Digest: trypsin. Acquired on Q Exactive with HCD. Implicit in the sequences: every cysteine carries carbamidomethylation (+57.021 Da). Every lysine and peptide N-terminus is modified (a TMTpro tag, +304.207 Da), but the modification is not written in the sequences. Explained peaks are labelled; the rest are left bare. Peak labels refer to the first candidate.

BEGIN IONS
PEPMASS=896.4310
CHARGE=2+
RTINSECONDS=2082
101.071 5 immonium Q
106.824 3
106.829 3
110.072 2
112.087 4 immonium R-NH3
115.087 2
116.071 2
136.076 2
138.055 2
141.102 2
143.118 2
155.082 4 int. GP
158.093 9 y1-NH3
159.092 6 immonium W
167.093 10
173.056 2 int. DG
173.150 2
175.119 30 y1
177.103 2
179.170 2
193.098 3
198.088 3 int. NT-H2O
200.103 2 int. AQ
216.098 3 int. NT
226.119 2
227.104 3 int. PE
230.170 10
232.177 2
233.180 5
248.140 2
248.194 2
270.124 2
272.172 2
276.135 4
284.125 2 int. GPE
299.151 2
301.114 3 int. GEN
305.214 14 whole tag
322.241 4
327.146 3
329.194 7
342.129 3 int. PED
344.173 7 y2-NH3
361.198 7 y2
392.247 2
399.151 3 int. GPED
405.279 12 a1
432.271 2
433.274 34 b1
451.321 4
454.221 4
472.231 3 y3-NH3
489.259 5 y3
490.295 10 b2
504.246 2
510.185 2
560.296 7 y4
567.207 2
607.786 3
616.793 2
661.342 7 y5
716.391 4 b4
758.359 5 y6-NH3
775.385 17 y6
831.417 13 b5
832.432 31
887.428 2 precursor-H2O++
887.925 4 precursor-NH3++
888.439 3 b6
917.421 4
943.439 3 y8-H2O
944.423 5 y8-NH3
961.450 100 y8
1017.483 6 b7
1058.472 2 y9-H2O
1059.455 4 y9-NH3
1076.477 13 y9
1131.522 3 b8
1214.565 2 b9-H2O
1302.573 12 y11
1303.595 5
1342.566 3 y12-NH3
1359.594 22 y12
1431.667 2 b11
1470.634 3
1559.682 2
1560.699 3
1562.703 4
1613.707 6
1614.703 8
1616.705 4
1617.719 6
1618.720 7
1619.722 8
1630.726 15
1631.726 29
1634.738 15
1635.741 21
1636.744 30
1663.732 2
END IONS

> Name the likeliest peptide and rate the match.
QGPEDGENTAQWR
P(correct): 99%

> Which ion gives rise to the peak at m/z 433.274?
At m/z 433.274 the ion is b1, which denotes the first residue (Q), charge 1+.